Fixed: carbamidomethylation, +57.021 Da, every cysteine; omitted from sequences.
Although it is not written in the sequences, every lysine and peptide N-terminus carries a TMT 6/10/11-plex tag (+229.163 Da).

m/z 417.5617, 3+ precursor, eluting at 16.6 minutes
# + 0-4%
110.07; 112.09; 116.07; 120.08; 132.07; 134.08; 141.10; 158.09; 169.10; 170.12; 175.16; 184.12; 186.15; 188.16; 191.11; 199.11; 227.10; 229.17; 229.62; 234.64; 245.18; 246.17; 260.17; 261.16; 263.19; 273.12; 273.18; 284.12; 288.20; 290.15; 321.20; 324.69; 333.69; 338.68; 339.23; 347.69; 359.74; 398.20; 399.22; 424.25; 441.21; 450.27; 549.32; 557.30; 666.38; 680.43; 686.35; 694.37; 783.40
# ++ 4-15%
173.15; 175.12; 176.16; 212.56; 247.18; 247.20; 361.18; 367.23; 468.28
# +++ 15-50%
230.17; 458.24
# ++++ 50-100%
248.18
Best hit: HTPEVPADR, 99%
Elemental formula: C51[13C]4H88N15[15N]O17
Intensity explained: 38%
Backbone bonds with an ion: 8 of 8
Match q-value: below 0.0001
Observed mass: 1249.663 Da
What each peak is:
tag ion 230.17
y4 458.24
y1 175.12
b1 367.23
b2 468.28
y3 361.18
y5 557.30
y4-NH3 441.21
b4 694.37
y4 2+ 229.62
y1-NH3 158.09
a1 339.23
imm(H) 110.07
b4 2+ 347.69
b4-H2O 2+ 338.68
y2-NH3 273.12
b2-H2O 450.27
b1 2+ 184.12
y6 686.35
imm(R-NH3) 112.09
a4 666.38
y2 290.15
int(PAD) 284.12
b2 2+ 234.64
y7 783.40

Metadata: Organism: Synechococcus elongatus PCC 7942 = FACHB-805. The sample: strain: PCC 7942; method: TMT labelling, nanoLC-MS/MS Q Exactive HF-X, HCD DDA; mixed conditions: uninduced, 2 h induced, 4 h induced degron system (3 replicates each). Digestion enzyme: trypsin.